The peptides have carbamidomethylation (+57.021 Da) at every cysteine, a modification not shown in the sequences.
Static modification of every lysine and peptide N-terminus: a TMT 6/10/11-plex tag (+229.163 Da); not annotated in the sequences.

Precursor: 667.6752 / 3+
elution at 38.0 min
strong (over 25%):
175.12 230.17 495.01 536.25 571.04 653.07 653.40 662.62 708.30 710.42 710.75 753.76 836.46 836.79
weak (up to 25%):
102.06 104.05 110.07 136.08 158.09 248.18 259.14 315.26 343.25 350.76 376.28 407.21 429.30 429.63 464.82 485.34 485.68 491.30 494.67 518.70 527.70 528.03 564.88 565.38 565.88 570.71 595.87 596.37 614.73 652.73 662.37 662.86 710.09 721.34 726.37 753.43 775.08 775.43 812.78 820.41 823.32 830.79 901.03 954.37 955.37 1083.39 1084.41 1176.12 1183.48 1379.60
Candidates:
#1 SSEMGVENVILGM[Oxidation]PHR (90%)
Chemical formula: C81[13C]4H142N23[15N]O27S2; Precursor error: +0.8 ppm; Intensity explained: 17%; Bond coverage: 4 of 15; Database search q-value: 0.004; Species: Rattus norvegicus; Neutral mass: 2000.004 Da; Order taken from the database: S1-G5, E7-I10, L11-H15
Assignments:
m/z 175.12: y_1
m/z 726.37: y_6
m/z 721.34: b_5
m/z 820.41: b_6
m/z 158.09: y_1-NH3
m/z 662.37: y_6-CH4SO
m/z 102.06: imm(E)
m/z 104.05: imm(M)
m/z 110.07: imm(H)
m/z 230.17: tag ion
Probably co-isolated: IKVEKPVVEMDGDEMTR/4 at m/z 666.62, with y_3 407.21, y_4 536.25, y_6 708.30, y_7 823.32, y_8 954.37

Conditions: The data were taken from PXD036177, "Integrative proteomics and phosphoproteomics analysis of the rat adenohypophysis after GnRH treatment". Sample source (organism): Rattus norvegicus. Sample conditions: material: adenohypophysis; multiplexed conditions: negative control and GnRH (gonadorelin) treated. The sample was digested using trypsin. Fragmentation: HCD; instrument: Q Exactive HF.